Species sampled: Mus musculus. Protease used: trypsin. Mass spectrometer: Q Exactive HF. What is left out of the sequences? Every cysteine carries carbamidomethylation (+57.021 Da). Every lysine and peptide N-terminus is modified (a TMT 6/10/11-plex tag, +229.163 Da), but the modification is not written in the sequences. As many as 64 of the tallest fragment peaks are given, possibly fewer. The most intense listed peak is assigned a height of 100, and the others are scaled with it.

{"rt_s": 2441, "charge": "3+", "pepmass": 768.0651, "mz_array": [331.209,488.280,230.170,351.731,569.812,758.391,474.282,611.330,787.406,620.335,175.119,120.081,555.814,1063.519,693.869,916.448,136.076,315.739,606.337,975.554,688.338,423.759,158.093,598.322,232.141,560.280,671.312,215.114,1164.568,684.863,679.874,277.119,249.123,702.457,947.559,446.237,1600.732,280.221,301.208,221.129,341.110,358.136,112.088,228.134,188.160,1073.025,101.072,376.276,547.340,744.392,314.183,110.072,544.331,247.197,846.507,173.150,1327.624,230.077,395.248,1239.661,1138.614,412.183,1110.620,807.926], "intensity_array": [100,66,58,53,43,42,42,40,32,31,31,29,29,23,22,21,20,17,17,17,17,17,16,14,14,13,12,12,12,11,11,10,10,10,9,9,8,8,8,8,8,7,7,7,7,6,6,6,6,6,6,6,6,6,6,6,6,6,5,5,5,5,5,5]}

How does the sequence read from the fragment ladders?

At charge 3+, a precursor m/z of 768.0651 gives a neutral mass of 2301.173 Da.

Here is the y series, read from the C-terminus and starting from water plus a proton (19.018):
y1 175.119: +156.101 = R
y2 232.141: +57.022 = G
y3 331.209: +99.068 = V
y4 446.237: +115.028 = D
y5 560.280: +114.043 = N
y6 688.338: +128.058 = Q
y7 787.406: +99.068 = V
y8 916.448: +129.042 = E
y9 1063.519: +147.071 = F
y10 1164.568: +101.049 = T
y11 1327.624: +163.056 = Y
y? 1600.732: +273.108 = maybe C(+57.02) + L/I, or S + W; order not shown
Going from the last y ion to the whole peptide (MH+): 701.45 = maybe D + K(+229.16), after taking off the terminal +229.16; order not shown

b ladder (N-terminus first), start = proton (1.007):
b2 702.457: +701.450 = maybe D + K(+229.16), after taking off the terminal +229.16; order not shown
b4 846.507: +144.050 = maybe G + S; order not shown
b5 975.554: +129.047 = E
b6 1138.614: +163.060 = Y
b7 1239.661: +101.047 = T

Partial sequence: {701.450}{144.050}EYTFEVQNDVGR.

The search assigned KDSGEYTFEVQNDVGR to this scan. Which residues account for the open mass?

The gap of 701.450 is [TMT6plex]-K[TMT6plex]D, calculated 701.448.
The gap of 144.050 is SG, calculated 144.053.
Total: 2301.164 Da calculated, 2301.173 Da from the precursor.

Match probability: 99%
Marked peaks: 101.072 = imm Q; 112.088 = imm R-NH3; 120.081 = imm F; 136.076 = imm Y; 158.093 = y1-NH3; 175.119 = y1; 215.114 = y2-NH3; 221.129 = int TF-CO; 228.134 = int VQ; 230.077 = int ND; 230.170 = whole tag; 232.141 = y2; 249.123 = int TF; 277.119 = int FE; 314.183 = y3-NH3; 331.209 = y3; 351.731 = b2++; 358.136 = int QND; 395.248 = b3++; 423.759 = b4++; 446.237 = y4; 488.280 = b5++; 560.280 = y5; 569.812 = b6++; 611.330 = b7-H2O++; 620.335 = b7++; 671.312 = y6-NH3; 684.863 = b8-H2O++; 688.338 = y6; 693.869 = b8++; 702.457 = b2; 758.391 = b9++; 787.406 = y7; 807.926 = b10++; 846.507 = b4; 916.448 = y8; 947.559 = a5; 975.554 = b5; 1063.519 = y9; 1110.620 = a6; 1138.614 = b6; 1164.568 = y10; 1239.661 = b7; 1327.624 = y11; 1600.732 = y14